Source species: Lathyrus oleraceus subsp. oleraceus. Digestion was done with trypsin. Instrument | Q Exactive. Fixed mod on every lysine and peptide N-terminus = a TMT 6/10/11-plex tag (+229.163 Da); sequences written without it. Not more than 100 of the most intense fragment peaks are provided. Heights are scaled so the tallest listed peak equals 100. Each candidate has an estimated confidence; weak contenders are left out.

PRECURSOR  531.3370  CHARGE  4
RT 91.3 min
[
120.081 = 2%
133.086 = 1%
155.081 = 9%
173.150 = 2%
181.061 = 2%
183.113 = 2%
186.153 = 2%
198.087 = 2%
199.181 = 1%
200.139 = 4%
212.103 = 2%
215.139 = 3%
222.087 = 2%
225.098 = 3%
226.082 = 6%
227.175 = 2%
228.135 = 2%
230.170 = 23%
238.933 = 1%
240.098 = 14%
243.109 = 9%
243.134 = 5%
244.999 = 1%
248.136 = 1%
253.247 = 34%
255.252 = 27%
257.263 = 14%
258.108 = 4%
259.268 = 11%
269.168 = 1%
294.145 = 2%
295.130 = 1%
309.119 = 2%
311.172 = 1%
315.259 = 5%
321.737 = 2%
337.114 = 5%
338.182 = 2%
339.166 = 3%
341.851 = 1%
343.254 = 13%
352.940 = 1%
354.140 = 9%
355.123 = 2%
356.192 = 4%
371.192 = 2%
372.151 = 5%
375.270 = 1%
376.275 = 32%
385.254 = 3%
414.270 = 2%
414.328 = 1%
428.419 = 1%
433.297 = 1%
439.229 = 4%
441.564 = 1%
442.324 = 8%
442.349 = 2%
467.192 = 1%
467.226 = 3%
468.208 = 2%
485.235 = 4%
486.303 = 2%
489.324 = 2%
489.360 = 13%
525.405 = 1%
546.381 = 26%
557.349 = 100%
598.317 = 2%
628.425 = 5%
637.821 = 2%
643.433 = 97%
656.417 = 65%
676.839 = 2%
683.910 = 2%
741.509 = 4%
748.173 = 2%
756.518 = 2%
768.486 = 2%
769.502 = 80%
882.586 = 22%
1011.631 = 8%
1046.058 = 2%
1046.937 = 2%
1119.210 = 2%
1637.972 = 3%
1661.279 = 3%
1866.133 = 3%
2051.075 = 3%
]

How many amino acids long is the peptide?
15 amino acid residues.

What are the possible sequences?
IVDVLIEQNIIPGIK
Certainty: 99%

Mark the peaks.
557.349 → b3
643.433 → y4
769.502 → b5
656.417 → b4
376.275 → y1
546.381 → y3
230.170 → whole tag
882.586 → b6
240.098 → int EQ-H2O
489.360 → y2
343.254 → b1
354.140 → int EQN-H2O
155.081 → int PG
243.109 → int QN
1011.631 → b7
442.324 → b2
372.151 → int EQN
315.259 → a1
243.134 → int IE
628.425 → a4
200.139 → int NI-CO
356.192 → int QNI
485.235 → int IEQN
258.108 → int EQ
741.509 → a5
215.139 → int IE-CO
228.135 → int NI
371.192 → int IEQ
756.518 → y5
227.175 → int LI
414.328 → a2
199.181 → int LI-CO

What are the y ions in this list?
y1, y2, y3, y4 and y5.